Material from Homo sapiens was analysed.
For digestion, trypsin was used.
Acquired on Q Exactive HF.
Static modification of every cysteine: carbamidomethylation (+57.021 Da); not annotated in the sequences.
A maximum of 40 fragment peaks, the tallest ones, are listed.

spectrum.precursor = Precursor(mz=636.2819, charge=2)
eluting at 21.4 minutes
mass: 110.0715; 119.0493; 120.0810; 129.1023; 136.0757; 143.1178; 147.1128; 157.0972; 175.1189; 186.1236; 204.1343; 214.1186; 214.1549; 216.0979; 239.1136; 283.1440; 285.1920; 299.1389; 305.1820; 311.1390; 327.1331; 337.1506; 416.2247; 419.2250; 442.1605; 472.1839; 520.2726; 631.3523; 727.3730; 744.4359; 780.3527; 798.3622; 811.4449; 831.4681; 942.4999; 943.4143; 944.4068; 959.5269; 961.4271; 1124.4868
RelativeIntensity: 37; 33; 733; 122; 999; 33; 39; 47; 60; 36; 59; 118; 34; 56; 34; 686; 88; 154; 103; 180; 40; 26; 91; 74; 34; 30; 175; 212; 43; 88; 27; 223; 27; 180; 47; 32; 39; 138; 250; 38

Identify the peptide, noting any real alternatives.
FYYYDTNTGK
Confidence in the match: almost certain, 99%

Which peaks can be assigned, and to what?
136.0757: immonium Y, 120.0810: immonium F, 283.1440: a2, 961.4271: y8, 798.3622: y7, 311.1390: b2, 520.2726: y5, 299.1389: internal YY-CO, 129.1023: y1-H2O, 305.1820: y3, 419.2250: y4, 204.1343: y2, 216.0979: internal TN, 327.1331: internal YY, 147.1128: y1, 944.4068: y8-NH3, 1124.4868: y9, 186.1236: y2-H2O, 442.1605: internal YYD, 943.4143: y8-H2O, 780.3527: y7-H2O

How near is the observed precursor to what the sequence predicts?
With a calculated m/z of 636.2826, the error comes to -1.1 ppm.